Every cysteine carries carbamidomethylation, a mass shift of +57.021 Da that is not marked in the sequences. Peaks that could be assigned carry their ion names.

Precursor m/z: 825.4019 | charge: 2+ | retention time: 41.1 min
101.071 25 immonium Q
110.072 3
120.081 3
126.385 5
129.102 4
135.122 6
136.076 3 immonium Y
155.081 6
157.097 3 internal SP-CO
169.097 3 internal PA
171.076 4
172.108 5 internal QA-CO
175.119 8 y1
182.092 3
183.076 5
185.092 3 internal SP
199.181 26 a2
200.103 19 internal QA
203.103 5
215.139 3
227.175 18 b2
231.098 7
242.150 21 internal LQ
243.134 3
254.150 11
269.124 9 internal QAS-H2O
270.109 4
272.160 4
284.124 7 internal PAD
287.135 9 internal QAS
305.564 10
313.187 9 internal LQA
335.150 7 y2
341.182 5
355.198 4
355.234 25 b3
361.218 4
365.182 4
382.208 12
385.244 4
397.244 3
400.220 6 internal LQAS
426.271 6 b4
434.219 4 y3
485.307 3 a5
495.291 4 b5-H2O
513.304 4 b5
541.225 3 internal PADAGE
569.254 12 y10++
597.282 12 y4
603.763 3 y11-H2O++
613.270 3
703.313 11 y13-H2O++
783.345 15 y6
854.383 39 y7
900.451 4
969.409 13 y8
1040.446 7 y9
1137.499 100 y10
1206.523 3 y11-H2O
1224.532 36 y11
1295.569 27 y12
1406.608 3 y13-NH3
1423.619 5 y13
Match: ILQASPADAGEYVCR (0.99)
PTMs: only the fixed ones
Monoisotopic mass: 1648.7879 Da
Cleavages seen: 12 of 14
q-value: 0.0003
Protein: Basement membrane-specific heparan sulfate proteoglycan core protein (Hspg2, E9PZ16)
Location: 2298-2312
Measured neutral mass: 1648.789 Da
Peptide ends: one end was not made by the enzyme

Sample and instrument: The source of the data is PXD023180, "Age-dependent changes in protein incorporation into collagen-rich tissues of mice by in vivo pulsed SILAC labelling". Sample from Mus musculus. Conditions of this sample: treatment: pulsed SILAC heavy lysine diet. Digested with trypsin. Acquired with HCD fragmentation.